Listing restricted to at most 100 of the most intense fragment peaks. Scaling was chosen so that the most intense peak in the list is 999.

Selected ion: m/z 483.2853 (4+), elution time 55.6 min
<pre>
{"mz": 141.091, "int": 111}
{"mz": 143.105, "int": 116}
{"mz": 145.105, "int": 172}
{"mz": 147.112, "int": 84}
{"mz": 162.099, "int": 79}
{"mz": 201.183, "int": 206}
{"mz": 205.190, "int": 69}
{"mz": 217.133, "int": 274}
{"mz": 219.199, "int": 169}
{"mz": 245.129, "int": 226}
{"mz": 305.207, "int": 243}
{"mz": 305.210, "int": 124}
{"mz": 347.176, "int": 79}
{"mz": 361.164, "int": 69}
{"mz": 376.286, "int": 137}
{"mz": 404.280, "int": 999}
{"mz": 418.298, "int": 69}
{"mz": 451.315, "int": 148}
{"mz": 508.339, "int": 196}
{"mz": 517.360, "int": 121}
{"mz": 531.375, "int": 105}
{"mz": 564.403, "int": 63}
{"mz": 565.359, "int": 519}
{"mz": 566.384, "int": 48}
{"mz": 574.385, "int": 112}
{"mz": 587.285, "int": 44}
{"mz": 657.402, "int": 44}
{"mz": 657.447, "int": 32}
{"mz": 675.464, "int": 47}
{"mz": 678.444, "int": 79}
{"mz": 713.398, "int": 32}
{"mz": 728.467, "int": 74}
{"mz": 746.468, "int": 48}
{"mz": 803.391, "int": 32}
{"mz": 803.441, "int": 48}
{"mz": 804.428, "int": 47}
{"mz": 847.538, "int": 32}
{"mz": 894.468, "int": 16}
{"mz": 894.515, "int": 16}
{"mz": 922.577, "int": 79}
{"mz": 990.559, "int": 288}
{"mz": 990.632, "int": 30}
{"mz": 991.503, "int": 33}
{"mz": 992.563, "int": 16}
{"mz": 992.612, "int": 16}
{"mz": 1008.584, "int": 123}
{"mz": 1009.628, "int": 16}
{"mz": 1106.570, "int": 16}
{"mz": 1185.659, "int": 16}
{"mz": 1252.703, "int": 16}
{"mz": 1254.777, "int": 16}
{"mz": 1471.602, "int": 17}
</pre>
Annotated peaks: 451.315 is y1 +K(itraq8); 508.339 is y2 +G; 565.359 is y3 +G; 678.444 is y4 +L; 922.577 is y6 +PF; 404.280 is b1 +(itraq8)-V; 517.360 is b2 +L; 574.385 is b3 +G; 746.468 is b5 +TA; 1252.703 is b9; 728.467 is b5-H2O; 990.559 is b7-H2O; 376.286 is a1; 217.133 is internal PF-CO; 245.129 is internal PF; 305.210 is intact tag
Peptide: (itraq8)-VLGTAFDPFLGGK(itraq8)
How sure: 99%
Modified residues: an iTRAQ 8-plex tag on the N-terminus and an iTRAQ 8-plex tag on K13
Elemental formula: C77[13C]14H144N20[15N]2O23
Theoretical neutral mass: 1929.1185 Da
Precursor error: -3.3 ppm
Intensity explained: 59%
Species: Homo sapiens
Neutral mass: 1929.112 Da
Order not fixed by the main ion series: T4-A5, F6-D7, P8-F9

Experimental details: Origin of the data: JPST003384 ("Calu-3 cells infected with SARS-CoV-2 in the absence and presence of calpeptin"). Sample from Homo sapiens. Proteins were cut into peptides with trypsin. Acquired on TripleTOF 5600.